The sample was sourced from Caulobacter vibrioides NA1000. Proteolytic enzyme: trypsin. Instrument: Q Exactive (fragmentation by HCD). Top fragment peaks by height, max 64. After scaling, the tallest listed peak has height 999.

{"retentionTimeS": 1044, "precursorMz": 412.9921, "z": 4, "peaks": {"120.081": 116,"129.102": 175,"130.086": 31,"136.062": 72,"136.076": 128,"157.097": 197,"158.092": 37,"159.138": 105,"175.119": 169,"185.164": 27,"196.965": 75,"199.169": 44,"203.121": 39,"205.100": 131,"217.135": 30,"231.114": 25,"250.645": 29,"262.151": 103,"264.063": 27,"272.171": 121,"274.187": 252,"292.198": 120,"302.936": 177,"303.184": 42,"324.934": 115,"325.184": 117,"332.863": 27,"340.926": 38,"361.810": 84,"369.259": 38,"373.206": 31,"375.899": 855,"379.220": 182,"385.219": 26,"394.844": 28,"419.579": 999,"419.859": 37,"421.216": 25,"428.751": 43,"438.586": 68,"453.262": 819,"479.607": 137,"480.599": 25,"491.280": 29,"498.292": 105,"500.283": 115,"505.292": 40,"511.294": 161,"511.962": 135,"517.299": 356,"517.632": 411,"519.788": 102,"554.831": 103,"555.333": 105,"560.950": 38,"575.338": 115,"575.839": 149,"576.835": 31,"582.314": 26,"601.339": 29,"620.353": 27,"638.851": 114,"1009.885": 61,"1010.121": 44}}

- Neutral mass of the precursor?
  Result 1647.939 Da; calc: (m/z − 1.00728) × 4.

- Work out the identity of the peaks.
  175.119 is y1 | 274.187 is y2 | 500.283 is y4 | 250.645 is y4 2+ | 491.280 is y8 2+ | 519.788 is y9 2+ | 479.607 is y12 3+ | 517.299 is y13 3+ | 369.259 is b3 | 575.338 is b10 2+ | 158.092 is y1-NH3 | 385.219 is y3-H2O | 185.164 is a2 | 517.632 is y13 3+ iso1 | 575.839 is b10 2+ iso1

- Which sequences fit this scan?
  VLREIGPRVEPEVR
Certainty: firm

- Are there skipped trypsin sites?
  2 left uncut: after R3 and R8.